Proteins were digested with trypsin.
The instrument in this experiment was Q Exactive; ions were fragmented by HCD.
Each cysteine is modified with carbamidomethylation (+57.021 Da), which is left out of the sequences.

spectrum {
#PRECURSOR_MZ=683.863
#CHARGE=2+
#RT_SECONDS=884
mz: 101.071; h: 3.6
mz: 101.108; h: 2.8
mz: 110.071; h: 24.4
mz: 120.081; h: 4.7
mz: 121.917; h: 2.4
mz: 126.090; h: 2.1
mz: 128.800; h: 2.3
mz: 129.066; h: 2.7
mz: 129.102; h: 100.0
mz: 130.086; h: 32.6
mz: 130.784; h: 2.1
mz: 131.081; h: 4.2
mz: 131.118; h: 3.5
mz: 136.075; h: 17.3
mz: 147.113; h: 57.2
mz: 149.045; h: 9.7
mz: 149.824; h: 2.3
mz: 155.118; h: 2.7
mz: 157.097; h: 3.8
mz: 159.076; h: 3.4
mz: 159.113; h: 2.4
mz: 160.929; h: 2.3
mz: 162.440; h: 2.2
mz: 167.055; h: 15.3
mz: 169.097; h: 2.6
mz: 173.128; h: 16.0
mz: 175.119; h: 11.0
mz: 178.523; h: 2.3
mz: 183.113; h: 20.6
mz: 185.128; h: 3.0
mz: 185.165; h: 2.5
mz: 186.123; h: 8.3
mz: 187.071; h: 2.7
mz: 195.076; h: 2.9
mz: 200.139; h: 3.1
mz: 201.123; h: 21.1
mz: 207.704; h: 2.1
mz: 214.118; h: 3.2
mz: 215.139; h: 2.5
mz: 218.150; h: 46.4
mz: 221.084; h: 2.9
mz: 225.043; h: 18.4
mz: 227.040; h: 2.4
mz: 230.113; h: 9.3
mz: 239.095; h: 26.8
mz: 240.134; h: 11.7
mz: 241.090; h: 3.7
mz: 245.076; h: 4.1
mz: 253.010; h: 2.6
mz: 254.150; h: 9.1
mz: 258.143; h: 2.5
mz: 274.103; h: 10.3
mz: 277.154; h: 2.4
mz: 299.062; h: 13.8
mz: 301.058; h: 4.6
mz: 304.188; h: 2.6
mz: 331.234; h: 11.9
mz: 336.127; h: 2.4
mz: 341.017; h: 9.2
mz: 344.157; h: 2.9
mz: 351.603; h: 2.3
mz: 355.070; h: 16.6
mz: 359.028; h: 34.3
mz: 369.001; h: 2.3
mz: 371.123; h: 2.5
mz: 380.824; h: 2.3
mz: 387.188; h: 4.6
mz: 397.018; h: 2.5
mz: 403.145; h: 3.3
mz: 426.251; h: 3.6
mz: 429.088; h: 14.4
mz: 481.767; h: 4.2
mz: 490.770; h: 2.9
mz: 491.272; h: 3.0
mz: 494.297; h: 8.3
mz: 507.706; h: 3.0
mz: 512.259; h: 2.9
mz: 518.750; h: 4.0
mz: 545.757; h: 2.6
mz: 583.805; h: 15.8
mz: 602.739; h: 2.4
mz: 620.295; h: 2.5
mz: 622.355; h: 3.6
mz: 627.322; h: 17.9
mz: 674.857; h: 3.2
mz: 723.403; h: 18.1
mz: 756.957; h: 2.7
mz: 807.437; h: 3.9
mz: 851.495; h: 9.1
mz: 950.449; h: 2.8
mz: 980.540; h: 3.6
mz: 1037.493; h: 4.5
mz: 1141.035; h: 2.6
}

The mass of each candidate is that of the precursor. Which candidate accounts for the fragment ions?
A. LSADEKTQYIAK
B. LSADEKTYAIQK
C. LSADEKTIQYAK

Select A (LSADEKTQYIAK). The b and y ions that match come to 15 for A, 11 for B and 12 for C.

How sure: 99%
Assigned peaks:
y1-H2O	129.102
y1	147.113
y2	218.150
y1-NH3	130.086
b2	201.123
b2-H2O	183.113
y6	723.403
y11++	627.322
imm Y	136.075
a2	173.128
y10++	583.805
y3	331.234
internal EK-H2O	240.134
internal SAD	274.103
internal TQ	230.113
y7	851.495
b3-H2O	254.150
y4	494.297
b4	387.188
y8-H2O++	481.767
internal SA-CO	131.081
internal DE	245.076
b9++	518.750
y5	622.355
y8	980.540
imm Q	101.071
y7++	426.251
internal SA	159.076
internal SADE	403.145
parent-H2O++	674.857
y2-H2O	200.139
y8++ M+1	491.272
internal IA	185.128
y8++	490.770
imm K	101.108
internal AD	187.071
internal EK	258.143
internal YI	277.154